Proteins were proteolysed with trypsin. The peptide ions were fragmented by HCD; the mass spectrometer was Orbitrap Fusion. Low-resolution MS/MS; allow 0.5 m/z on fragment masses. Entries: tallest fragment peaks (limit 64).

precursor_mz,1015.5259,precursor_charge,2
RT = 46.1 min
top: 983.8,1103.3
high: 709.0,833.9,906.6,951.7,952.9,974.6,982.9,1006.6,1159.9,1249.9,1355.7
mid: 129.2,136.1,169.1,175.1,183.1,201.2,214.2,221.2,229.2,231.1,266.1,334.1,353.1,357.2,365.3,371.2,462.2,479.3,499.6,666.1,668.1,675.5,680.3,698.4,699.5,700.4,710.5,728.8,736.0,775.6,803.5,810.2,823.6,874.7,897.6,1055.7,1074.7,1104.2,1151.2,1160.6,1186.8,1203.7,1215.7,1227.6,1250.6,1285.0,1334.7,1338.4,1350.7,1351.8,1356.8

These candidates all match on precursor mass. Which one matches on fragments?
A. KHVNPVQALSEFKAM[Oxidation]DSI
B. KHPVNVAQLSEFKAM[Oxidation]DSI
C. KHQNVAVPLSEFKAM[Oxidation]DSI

Selected: A, KHVNPVQALSEFKAM[Oxidation]DSI.

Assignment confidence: 0.99
Fragment assignments: 201.2 y2-18, 266.1 b2, 334.1 y3, 365.3 b3, 462.2 b4-17, 479.3 b4, 675.5 b6, 680.3 y6, 775.6 a7 or b14^2, 803.5 b7, 833.9 y15^2, 874.7 b8, 906.6 b16^2, 951.7 y17^2, 1006.6 precursor-18^2, 1074.7 b10, 1186.8 b11-17, 1203.7 b11, 1227.6 y11, 1350.7 b12, 1351.8 b12 M+1, 1355.7 y12, 1356.8 y12 M+1